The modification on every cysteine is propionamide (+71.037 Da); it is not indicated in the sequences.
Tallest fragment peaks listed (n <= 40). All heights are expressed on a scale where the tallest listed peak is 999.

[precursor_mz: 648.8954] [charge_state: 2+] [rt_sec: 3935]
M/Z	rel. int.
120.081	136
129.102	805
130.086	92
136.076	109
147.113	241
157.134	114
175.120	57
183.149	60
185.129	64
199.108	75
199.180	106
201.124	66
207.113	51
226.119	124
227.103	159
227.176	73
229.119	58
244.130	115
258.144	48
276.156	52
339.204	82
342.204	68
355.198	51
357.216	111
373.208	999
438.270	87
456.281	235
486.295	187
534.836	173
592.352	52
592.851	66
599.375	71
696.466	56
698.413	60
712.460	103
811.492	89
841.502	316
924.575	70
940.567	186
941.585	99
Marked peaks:
147.113  y1 +K
276.156  y2 +E
373.208  y3 +P
486.295  y4 +L
599.375  y5 +L
712.460  y6 +L
841.502  y7 +E
940.567  y8 +V
534.836  y9^2 +K
592.352  y10^2 +D
229.119  b2 +LD
357.216  b3 +K
456.281  b4 +V
698.413  b6 +EL
811.492  b7 +L
924.575  b8 +L
129.102  y1-18
130.086  y1-17
258.144  y2-18
355.198  y3-18
339.204  b3-18
438.270  b4-18
201.124  a2
199.108  internal PE-28
199.180  internal LL-28
227.103  internal PE
227.176  internal LL
244.130  internal DK
342.204  internal VEL
592.851  y10^2 isotope
Proposed peptide: LDKVELLLPEK, 0.99
Modified residues: none
Calculated mass: 1295.7701 Da
Mass error: +4.8 ppm
Explained intensity: 85%
Cleavages seen: 10 of 10
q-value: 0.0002
Taxon: Bos taurus
Cleavage: one end was not made by the enzyme
Order not shown by the fragments: none

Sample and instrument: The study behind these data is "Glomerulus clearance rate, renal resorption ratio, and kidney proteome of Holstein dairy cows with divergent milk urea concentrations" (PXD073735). The sample derives from Bos taurus. Sample conditions: strain: German Holstein; material: kidney cortex and medulla; medium: total mixed ration, 15% crude protein. The digest was prepared with trypsin. Recorded on Q Exactive HF.